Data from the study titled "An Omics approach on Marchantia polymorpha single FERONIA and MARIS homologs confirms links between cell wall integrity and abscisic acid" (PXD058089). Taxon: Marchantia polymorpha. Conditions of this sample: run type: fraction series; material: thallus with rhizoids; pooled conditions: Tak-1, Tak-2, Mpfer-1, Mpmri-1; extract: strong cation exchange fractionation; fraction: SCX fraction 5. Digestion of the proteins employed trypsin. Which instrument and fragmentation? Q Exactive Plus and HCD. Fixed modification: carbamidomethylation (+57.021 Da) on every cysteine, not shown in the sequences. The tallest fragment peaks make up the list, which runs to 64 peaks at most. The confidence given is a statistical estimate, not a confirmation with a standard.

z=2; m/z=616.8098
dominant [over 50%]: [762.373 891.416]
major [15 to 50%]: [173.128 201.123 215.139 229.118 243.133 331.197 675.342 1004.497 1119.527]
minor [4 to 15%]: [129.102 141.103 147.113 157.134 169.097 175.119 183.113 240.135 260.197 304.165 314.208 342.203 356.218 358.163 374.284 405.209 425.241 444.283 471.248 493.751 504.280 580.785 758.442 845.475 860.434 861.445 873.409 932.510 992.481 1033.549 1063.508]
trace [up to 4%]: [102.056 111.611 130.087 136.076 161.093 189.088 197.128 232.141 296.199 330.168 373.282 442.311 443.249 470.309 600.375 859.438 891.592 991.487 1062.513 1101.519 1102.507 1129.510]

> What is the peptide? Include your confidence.
IDLESGNVTER (99%)

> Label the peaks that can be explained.
* 175.119 = y(1)
* 304.165 = y(2)
* 405.209 = y(3)
* 504.280 = y(4)
* 675.342 = y(6)
* 762.373 = y(7)
* 891.416 = y(8)
* 1004.497 = y(9)
* 1119.527 = y(10)
* 229.118 = b(2)
* 342.203 = b(3)
* 471.248 = b(4)
* 873.409 = y(8)-H2O
* 493.751 = y(9)-H2O 2+
* 1101.519 = y(10)-H2O
* 1102.507 = y(10)-NH3
* 201.123 = a(2)
* 314.208 = a(3)
* 443.249 = a(4)
* 215.139 = int LE-CO
* 243.133 = int LE
* 330.168 = int LES
* 358.163 = int DLE
* 102.056 = Imm-E
Likely also present: SLTSSSAGVLPSK [z=2] - y(1) 147.113, y(3) 331.197, y(4) 444.283, y(6) 600.375, y(8) 758.442, y(9) 845.475, y(10) 932.510, y(11) 1033.549